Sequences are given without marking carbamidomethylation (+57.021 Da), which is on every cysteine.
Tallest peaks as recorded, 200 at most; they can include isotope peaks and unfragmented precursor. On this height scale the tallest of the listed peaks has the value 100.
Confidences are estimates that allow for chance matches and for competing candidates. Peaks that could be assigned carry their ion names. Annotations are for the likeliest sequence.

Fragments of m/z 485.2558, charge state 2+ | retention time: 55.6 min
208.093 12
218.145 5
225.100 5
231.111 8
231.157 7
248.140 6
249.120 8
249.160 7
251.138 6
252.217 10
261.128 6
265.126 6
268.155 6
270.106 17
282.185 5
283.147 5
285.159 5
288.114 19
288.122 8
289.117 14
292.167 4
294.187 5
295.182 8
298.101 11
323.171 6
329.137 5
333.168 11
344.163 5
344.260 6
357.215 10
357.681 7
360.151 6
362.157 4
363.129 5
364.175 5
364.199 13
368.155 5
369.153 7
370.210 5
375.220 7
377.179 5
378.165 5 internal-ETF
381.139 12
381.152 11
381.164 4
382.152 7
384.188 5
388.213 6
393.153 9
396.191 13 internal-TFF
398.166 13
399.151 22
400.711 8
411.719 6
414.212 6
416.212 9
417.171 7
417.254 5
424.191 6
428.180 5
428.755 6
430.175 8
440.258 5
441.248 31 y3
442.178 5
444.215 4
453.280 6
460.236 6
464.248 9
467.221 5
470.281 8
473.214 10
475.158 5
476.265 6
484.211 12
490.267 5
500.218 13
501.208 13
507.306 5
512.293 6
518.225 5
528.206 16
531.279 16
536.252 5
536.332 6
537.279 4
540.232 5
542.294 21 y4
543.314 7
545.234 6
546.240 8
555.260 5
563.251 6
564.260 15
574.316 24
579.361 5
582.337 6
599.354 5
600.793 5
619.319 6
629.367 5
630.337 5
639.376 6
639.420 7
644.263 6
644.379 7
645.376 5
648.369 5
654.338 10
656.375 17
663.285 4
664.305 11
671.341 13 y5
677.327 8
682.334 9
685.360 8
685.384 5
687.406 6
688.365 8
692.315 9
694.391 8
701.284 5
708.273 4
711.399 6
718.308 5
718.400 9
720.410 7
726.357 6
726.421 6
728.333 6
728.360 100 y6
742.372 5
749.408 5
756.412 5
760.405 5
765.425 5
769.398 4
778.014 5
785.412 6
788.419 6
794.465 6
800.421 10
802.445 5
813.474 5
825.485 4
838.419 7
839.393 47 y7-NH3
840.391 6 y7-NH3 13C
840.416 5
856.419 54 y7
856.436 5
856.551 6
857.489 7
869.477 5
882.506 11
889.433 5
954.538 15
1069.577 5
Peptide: IQGETFFK
Match probability: 99%
Modified residues: none | Elemental formula: C46H68N10O13 | Monoisotopic mass: 968.4967 Da | Precursor error: +0.3 ppm | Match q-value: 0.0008 | Organism: Schizosaccharomyces pombe | Observed mass: 968.497 Da | Order taken from the database: F6-K8

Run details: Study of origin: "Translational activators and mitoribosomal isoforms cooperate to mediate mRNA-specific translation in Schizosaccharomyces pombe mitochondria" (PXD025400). This one is from Schizosaccharomyces pombe 927. The study identifies translational activators (Cbp7, Cbp8) and partners controlling Cytb and Cox1 synthesis in fission yeast mitochondria. cMyc-tagged Cbp7, Mrh5 and Ppr4 were immunoprecipitated from mitochondrial extracts, with an untagged wild type as control, and co-purifying proteins were identified by LC-MS/MS. Protein digestion was performed with trypsin. Measurements were performed with timsTOF Pro as the instrument.